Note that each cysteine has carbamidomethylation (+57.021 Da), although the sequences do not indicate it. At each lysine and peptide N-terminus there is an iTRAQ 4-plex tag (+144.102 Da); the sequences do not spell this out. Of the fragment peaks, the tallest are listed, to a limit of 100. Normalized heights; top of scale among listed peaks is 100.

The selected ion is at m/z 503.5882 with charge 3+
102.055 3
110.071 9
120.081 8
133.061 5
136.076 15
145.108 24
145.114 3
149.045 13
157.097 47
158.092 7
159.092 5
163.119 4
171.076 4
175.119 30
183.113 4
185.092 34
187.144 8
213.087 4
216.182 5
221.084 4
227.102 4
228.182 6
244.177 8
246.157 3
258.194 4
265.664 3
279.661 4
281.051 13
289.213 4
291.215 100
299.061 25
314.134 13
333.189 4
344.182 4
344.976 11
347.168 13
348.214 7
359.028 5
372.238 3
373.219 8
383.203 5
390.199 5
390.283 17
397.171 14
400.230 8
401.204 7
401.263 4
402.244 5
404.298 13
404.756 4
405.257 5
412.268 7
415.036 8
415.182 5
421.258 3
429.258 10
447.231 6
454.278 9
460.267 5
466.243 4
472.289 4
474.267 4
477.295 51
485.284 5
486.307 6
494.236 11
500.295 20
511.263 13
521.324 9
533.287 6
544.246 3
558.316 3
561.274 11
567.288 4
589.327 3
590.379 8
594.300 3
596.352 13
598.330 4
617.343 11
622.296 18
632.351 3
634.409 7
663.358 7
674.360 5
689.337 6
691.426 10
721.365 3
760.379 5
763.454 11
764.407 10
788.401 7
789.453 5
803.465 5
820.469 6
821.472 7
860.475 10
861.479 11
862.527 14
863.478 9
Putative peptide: SDFQVNLNNASR
Confidence: fairly high
Molecular formula: C60[13C]3H101N20[15N]O22
Bonds covered: 9 of 11
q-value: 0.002
Taxon: Mus musculus
Peak annotations:
- imm. F, 120.08
- whole tag, 145.11
- y1-NH3, 158.09
- y1, 175.12
- y3, 333.19
- b2, 347.17
- y4, 447.23
- a3, 466.24
- b3, 494.24
- y5-NH3, 544.25
- y5, 561.27
- a4, 594.30
- b4, 622.30
- y6, 674.36
- b5, 721.37
- y7, 788.40

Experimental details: The origin of the sample is Mus musculus. Recorded for this sample: material: sperm; itraq mix: Cmtm4 knockout and wild type. Protein cleavage by trypsin. Mass spectrometer: Q Exactive.